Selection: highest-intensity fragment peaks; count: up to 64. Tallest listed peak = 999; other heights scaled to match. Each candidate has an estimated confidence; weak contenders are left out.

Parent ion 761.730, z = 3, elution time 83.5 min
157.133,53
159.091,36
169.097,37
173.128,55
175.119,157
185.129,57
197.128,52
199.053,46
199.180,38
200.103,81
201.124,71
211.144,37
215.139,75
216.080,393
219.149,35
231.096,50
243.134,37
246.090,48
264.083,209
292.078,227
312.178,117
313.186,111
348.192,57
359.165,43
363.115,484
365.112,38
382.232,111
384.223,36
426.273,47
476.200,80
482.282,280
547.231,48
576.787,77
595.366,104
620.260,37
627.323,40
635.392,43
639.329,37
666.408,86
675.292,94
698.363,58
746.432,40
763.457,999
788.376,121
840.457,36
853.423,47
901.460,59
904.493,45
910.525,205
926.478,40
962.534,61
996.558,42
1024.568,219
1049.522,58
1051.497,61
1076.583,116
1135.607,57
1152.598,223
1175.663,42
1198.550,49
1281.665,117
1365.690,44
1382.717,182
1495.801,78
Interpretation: C[+57.0215]MALAQLLTEQNFPAIGIHR - very high
Modified residues: carbamidomethylation on C1 | Monoisotopic mass: 2282.1664 Da | Bonds covered: 16 of 19 | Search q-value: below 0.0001 | Residues the ladder does not order: C1-M2, E10-Q11, G17-I18
Matched peaks: 157.133 is int(AL-CO); 169.097 is int(PA); 175.119 is y1; 185.129 is int(AL); 197.128 is int(LT-H2O); 200.103 is int(AQ); 215.139 is int(LT); 231.096 is int(TE); 264.083 is a2; 292.078 is b2; 312.178 is y2; 313.186 is int(LAQ); 363.115 is b3; 382.232 is y7 2+; 384.223 is int(ALAQ); 426.273 is int(LAQL); 476.200 is b4; 482.282 is y4; 547.231 is b5; 595.366 is y5; 666.408 is y6; 675.292 is b6; 746.432 is y7-NH3; 763.457 is y7; 788.376 is b7; 901.460 is b8; 904.493 is y16 2+; 910.525 is y8; 996.558 is y18 2+; 1024.568 is y9; 1135.607 is y10-NH3; 1281.665 is y11; 1365.690 is y12-NH3; 1382.717 is y12; 1495.801 is y13

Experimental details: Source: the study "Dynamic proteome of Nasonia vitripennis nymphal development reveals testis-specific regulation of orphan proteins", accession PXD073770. Organism(s): Nasonia vitripennis. The proteins underwent trypsin digestion. The instrument in this experiment was Q Exactive HF.